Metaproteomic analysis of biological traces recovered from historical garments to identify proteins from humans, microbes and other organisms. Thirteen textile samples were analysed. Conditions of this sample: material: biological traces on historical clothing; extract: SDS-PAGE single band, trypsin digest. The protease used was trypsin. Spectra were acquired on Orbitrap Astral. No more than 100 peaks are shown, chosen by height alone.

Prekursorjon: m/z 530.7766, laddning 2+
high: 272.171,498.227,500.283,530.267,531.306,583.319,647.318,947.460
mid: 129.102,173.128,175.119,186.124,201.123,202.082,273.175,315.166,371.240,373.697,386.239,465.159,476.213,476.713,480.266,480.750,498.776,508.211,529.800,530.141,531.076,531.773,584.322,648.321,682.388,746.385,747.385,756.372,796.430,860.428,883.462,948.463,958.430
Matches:
1) LSNVM[+15.9949]EVPR: 0.99
Chemical formula: C44H77N13O15S
Monoisotopic mass: 1059.5383 Da
Share of listed intensity explained: 56%
Bond coverage: 8 of 8
Neutral mass: 1059.539 Da
Residues the ladder does not order: none
Peak assignments: 175.119 is y1; 272.171 is y2; 371.240 is y3; 500.283 is y4; 647.318 is y5; 746.385 is y6; 373.697 is y6(2+); 860.428 is y7; 947.460 is y8; 201.123 is b2; 315.166 is b3; 583.319 is y5-64; 682.388 is y6-64; 796.430 is y7-64; 883.462 is y8-64; 173.128 is a2; 498.776 is p-64(2+); 202.082 is internal-SN; 273.175 is y2 iso1; 584.322 is y5-64 iso1; 648.321 is y5 iso1; 747.385 is y6 iso1; 948.463 is y8 iso1